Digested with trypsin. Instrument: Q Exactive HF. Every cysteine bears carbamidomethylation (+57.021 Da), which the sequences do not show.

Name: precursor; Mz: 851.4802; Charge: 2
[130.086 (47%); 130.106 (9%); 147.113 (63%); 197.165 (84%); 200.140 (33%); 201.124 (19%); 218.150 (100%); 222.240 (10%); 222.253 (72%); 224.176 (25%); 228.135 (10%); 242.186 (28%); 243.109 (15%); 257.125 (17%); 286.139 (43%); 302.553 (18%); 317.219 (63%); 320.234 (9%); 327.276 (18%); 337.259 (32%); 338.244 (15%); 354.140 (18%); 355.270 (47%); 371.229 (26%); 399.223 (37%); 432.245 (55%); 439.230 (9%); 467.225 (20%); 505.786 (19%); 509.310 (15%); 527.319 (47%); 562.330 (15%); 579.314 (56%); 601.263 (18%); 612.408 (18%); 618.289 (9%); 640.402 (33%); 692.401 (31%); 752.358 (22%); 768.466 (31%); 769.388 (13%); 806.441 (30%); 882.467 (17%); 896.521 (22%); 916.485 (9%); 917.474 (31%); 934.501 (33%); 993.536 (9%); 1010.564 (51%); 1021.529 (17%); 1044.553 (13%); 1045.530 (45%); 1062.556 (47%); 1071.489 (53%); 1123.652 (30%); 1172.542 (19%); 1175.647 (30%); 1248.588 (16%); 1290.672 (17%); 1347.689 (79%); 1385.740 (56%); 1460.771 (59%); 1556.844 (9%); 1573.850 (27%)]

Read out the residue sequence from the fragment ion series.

The precursor's neutral mass is 1700.946 Da, given m/z 851.4802 and charge 2+.

y series, reading in from the C-terminus, initial value water plus a proton (19.018):
y1 147.113: +128.095 = K
y2 218.150: +71.037 = A
y3 317.219: +99.069 = V
y4 432.245: +115.026 = D
y5 579.314: +147.069 = F
y6 692.401: +113.087 = L/I
y7 806.441: +114.040 = N
y8 934.501: +128.060 = Q
y9 1062.556: +128.055 = Q
y10 1175.647: +113.091 = L/I
y11 1290.672: +115.025 = D
y12 1347.689: +57.017 = G
y13 1460.771: +113.082 = L/I
y14 1573.850: +113.079 = L/I
Last y -> MH+ (whole peptide): 128.10 = K

Here is the b series, read from the N-terminus and starting from a proton (1.007):
b2 242.186: +241.179 = a gap consistent with K + L/I
b3 355.270: +113.084 = L/I
b5 527.319: +172.049 = a gap consistent with D + G
b6 640.402: +113.083 = L/I
b7 768.466: +128.064 = Q
b8 896.521: +128.055 = Q
b9 1010.564: +114.043 = N
b10 1123.652: +113.088 = L/I
b12 1385.740: +262.088 = a gap consistent with D + F, or M + M
MH+ - H2O - last b ion: 298.20 = a gap, left open

The spectrum matches KLLGDIQQNLFDVAK, whose calculated mass is 1700.946 Da. Note that the steps do not separate L from I.

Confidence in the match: very strong, 99%
Peak assignments: 130.09 [y1-17]; 147.11 [y1]; 200.14 [y2-18]; 201.12 [y2-17]; 218.15 [y2]; 224.18 [b2-18]; 228.14 [NL internal]; 242.19 [b2]; 243.11 [QN internal]; 257.13 [QQ internal]; 286.14 [LGD internal]; 317.22 [y3]; 327.28 [a3]; 337.26 [b3-18]; 338.24 [b3-17]; 355.27 [b3]; 399.22 [LLGD internal]; 432.25 [y4]; 505.79 [b9^2]; 509.31 [b5-18]; 527.32 [b5]; 562.33 [b10^2]; 579.31 [y5]; 612.41 [a6]; 640.40 [b6]; 692.40 [y6]; 768.47 [b7]; 806.44 [y7]; 896.52 [b8]; 916.49 [y8-18]; 917.47 [y8-17]; 934.50 [y8]; 993.54 [b9-17]; 1010.56 [b9]; 1044.55 [y9-18]; 1045.53 [y9-17]; 1062.56 [y9]; 1123.65 [b10]; 1175.65 [y10]; 1290.67 [y11]; 1347.69 [y12]; 1385.74 [b12]; 1460.77 [y13]; 1556.84 [y14-17]; 1573.85 [y14]